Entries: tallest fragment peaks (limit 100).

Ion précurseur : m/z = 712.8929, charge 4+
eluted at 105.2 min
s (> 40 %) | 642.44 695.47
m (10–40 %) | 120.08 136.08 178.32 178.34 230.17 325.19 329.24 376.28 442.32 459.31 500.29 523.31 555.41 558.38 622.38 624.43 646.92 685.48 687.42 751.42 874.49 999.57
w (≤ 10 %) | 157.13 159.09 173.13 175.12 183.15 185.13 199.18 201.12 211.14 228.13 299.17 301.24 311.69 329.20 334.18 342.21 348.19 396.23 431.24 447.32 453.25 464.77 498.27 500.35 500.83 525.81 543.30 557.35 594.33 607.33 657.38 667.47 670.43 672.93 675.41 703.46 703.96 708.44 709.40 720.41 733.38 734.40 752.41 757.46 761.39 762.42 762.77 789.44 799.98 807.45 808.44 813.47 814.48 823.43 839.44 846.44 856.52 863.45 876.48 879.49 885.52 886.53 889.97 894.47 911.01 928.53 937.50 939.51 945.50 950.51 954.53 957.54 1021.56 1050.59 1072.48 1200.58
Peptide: LAYVAAGDLAPINAFIGGLAAQEVM(+15.99)K(+229.16), probable
PTMs: oxidation on M25 and a TMT 6/10/11-plex tag on K26
Mass error: +0.6 ppm
Share of listed intensity explained: 31%
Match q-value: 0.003
Source protein: Ubiquitin-like modifier-activating enzyme 1 (UBA1, P22314)
Taxon: Homo sapiens
Precursor neutral mass: 2847.542 Da
Residues the ladder does not order: L1-A2, V4-D8, L9-A10, P11-L19
Interpreted peaks:
120.08 immonium F
136.08 immonium Y
157.13 a2
185.13 b2
228.13 int IGG
230.17 intact tag
299.17 int INA
311.69 y3++
325.19 int PIN
334.18 int AYV
348.19 b3
376.28 y1
396.23 int APIN
431.24 y5-H2O++
459.31 y2-CH4SO
500.29 b5-H2O
523.31 y2
543.30 int PINAF
558.38 y3-CH4SO
622.38 y3
687.42 y4-CH4SO
734.40 y4-NH3
751.42 y4
761.39 b8
879.49 y5
945.50 b10
950.51 y6
1021.56 y7

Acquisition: organism=Homo sapiens. Sample details: material: cultured cells. Cleaved with trypsin. Mass spectrometer Orbitrap Fusion Lumos, fragmentation HCD.